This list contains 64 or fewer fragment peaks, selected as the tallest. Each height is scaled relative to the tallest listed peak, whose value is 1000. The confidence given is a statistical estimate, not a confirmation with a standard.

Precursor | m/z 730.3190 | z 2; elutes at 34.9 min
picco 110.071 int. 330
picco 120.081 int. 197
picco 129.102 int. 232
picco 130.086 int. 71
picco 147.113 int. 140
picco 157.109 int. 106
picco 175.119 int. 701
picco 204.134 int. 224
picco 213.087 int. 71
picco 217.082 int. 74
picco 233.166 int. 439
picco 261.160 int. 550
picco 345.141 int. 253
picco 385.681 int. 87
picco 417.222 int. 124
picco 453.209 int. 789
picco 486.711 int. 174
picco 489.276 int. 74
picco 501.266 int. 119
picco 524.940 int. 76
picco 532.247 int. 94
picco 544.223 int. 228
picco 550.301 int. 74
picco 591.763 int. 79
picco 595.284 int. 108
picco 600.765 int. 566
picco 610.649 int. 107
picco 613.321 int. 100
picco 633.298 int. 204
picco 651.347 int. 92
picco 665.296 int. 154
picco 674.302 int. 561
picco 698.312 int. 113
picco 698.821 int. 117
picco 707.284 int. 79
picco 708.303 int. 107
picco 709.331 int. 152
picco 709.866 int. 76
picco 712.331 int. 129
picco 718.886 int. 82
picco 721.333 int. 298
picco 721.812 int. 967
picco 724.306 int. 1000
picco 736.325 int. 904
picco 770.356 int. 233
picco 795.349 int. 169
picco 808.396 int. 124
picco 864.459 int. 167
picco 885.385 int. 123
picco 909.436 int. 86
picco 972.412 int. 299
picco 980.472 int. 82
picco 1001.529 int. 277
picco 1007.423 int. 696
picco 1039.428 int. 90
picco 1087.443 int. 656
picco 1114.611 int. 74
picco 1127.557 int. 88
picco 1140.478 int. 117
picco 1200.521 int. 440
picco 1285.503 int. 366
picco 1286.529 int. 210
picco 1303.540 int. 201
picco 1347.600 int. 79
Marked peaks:
  175.119 y1
  453.209 y3
  665.296 y5
  736.325 y6
  1039.428 y9
  1140.478 y10
  1303.540 y11
  724.306 b6
  795.349 b7
  1007.423 b9
  1285.503 b11
  157.109 y1-H2O
  707.284 b6-NH3
  721.812 p-NH3²⁺
Suggested sequence: RYTMGDAPDYDR, probability 0.99
Chemical formula: C61H90N18O22S
Monoisotopic mass: 1458.6198 Da
Precursor mass error: +2.5 ppm
Bond coverage: 7 of 11
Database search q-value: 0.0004
Precursor neutral mass: 1458.623 Da
Residues the ladder does not order: M4-D6, P8-D9, Y10-D11

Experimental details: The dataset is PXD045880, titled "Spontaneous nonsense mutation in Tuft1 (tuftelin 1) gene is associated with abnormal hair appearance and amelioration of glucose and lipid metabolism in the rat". Material from Rattus norvegicus was analysed. Sample details: strain: BXH6 recombinant inbred; material: liver; genotype: wild type. Cleavage enzyme: trypsin. Fragmentation was carried out by HCD, with Orbitrap Exploris 480 as the instrument.